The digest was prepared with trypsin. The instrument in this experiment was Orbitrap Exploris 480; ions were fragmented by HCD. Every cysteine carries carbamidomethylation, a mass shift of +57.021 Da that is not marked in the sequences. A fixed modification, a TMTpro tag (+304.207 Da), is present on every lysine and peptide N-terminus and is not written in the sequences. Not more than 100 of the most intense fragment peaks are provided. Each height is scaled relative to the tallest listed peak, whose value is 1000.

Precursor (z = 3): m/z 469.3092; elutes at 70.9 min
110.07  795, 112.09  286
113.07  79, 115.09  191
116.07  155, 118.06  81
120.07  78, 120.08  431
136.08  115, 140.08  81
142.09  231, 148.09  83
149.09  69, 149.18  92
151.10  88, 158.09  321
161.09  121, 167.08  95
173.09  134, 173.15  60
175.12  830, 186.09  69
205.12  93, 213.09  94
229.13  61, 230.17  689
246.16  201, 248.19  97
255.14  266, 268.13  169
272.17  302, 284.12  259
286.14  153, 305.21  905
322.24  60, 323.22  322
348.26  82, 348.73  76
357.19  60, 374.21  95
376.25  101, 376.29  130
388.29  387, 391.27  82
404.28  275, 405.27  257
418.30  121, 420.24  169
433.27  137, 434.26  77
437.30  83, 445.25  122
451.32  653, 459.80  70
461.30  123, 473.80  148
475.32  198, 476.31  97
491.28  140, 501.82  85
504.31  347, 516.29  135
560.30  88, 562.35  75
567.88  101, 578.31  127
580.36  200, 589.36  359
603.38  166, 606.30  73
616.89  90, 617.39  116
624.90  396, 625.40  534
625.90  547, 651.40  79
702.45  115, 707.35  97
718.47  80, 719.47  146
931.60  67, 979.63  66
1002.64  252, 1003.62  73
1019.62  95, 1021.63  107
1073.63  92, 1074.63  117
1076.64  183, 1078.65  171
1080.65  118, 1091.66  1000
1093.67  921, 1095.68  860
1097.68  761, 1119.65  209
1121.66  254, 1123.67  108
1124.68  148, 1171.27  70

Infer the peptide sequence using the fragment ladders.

The precursor, m/z 469.3092 with charge state 3+, has neutral mass 1404.906 Da.

y series (read from the C-terminus; start 19.018, water plus a proton):
y1 175.12: +156.10 = R
y2 272.17: +97.05 = P
y(n) 931.60: +659.43 = a gap of unknown composition
y(n) 1002.64: +71.04 = A
From the last y ion to the whole peptide (MH+): 403.27 = V with the terminal +304.21

Series: b; read from: N-terminus; start: a proton (1.007):
b1 404.28: +403.27 = V with the terminal +304.21
b2 475.32: +71.04 = A
b3 589.36: +114.04 = N
b4 702.45: +113.09 = L/I
Subtracting water and the last b ion from MH+: 685.45 = a gap of unknown composition

From b 702.45, y 272.17 and the neutral mass: 432.30 = K(+304.21)

This spectrum was matched to VANLKPR, which has a computed mass of 1404.906 Da. These steps cannot tell L from I.

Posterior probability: 99%
Peak labels: imm R-NH3 112.09, y1-NH3 158.09, y1 175.12, y2-NH3 255.14, y2 272.17, whole tag 305.21, a1 376.29, b1 404.28, b2 475.32, y6²⁺ 501.82, b5²⁺ 567.88, b3 589.36, b4 702.45, y5 931.60, y6 1002.64